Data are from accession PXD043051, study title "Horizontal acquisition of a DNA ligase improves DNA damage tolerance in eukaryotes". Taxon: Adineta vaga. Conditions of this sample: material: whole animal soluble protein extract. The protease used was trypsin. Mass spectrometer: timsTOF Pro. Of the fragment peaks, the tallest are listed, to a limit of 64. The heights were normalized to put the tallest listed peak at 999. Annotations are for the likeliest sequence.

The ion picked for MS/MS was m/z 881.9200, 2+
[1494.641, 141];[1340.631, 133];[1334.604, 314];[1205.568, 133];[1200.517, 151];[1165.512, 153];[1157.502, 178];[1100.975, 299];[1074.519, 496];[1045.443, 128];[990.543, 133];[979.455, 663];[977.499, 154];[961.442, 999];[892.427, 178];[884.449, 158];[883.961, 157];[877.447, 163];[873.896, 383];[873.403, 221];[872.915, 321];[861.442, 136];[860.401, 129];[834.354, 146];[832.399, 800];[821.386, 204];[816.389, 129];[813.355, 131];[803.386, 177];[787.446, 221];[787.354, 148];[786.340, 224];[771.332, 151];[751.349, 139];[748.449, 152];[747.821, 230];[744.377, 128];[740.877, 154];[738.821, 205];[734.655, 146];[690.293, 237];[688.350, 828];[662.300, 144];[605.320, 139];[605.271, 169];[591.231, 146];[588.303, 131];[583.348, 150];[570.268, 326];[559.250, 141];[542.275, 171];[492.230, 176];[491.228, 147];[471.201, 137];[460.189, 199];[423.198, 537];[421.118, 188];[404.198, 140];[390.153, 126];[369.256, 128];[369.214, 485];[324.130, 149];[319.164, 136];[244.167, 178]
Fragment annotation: 492.23 y4, 605.32 y5, 977.50 y8, 1340.63 y11, 324.13 b3, 423.20 b4, 570.27 b5, 786.34 b7, 1045.44 b9, 1074.52 y9-18, 542.28 a5, 872.92 p-18^2+, 873.40 p-17^2+, 873.90 p-17^2+ M+1
Suggested sequence: HADVFTDMQLLDTEK [0.50]; else HADVFTDMQILDTEK [0.50]
I/L variants: identical fragment masses.
Observed mass: 1761.825 Da